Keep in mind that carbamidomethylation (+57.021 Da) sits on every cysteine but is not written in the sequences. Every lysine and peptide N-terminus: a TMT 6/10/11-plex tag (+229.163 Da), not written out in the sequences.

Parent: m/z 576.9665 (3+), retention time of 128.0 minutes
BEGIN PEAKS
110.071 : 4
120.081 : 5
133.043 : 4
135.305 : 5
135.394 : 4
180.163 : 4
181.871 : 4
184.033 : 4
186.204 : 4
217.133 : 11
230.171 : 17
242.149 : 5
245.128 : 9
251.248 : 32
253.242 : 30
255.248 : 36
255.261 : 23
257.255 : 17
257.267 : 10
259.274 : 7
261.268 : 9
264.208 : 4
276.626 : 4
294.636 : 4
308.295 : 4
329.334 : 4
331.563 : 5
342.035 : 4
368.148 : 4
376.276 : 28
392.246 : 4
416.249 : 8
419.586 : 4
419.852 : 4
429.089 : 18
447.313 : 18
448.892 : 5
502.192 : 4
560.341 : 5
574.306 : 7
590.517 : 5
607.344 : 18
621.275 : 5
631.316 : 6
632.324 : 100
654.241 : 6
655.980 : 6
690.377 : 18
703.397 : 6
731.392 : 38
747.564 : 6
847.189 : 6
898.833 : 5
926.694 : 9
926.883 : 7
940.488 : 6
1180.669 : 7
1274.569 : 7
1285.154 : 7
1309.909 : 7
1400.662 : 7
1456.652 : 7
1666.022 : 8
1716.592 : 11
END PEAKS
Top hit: WTDVPFM(ox)CAK (confident)
Mods: oxidation on M7
Monoisotopic mass: 1727.8781 Da
Mass error: -0.2 ppm
Bonds covered: 6 of 9
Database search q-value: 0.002
Ion assignments:
376.276,y1
447.313,y2
607.344,y3
416.249,b1
632.324,b3
731.392,b4
690.377,y4-CH4SO
703.397,a4
120.081,Imm-F
133.043,Imm-C(cam)
230.171,cleaved tag

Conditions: The analysed material came from Cyprinodon variegatus. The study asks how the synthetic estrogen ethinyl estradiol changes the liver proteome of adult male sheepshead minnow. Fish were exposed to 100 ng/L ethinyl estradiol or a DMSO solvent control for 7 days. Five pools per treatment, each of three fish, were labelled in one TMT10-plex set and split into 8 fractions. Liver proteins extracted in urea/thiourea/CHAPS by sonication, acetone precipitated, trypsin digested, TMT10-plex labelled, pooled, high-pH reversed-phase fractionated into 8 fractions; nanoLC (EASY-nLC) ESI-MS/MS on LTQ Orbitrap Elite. Conditions of this sample: run type: fraction series; material: liver; sex: male; TMT mix: 5 ethinyl estradiol 100 ng/L pools and 5 solvent control (DMSO) pools; time: 7 days exposure. Protein cleavage by trypsin. Which instrument? LTQ Orbitrap Elite.